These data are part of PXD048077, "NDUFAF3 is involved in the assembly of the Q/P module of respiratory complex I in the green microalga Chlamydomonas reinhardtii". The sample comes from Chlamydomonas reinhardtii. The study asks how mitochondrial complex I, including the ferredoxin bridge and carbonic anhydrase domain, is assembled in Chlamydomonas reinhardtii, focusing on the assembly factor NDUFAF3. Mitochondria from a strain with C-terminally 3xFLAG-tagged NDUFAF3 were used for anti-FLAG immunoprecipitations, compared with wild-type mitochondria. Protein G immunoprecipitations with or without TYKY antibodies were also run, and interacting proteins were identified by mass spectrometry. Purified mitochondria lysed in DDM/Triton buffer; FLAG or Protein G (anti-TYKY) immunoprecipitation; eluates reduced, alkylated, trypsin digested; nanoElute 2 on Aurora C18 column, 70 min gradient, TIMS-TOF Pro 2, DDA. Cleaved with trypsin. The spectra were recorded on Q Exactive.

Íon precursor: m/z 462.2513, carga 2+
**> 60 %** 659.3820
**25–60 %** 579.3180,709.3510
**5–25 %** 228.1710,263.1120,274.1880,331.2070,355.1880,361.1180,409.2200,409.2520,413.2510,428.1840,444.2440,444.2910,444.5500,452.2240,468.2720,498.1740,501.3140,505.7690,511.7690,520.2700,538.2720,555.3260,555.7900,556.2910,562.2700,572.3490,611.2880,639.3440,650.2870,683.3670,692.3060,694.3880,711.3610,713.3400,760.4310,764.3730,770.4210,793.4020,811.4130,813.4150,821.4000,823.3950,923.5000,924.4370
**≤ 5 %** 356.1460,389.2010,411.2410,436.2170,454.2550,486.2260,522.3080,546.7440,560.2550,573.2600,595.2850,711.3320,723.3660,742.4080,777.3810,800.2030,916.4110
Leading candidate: YTSQIVGR (fairly confident)
Mods: none
Share of listed intensity explained: 28%
Backbone bonds with an ion: 5 of 7
Measured neutral mass: 922.488 Da
Order taken from the database: V6-R8
Peak identities: 331.2070 y3; 444.2910 y4; 555.3260 y5-NH3; 572.3490 y5; 659.3820 y6; 760.4310 y7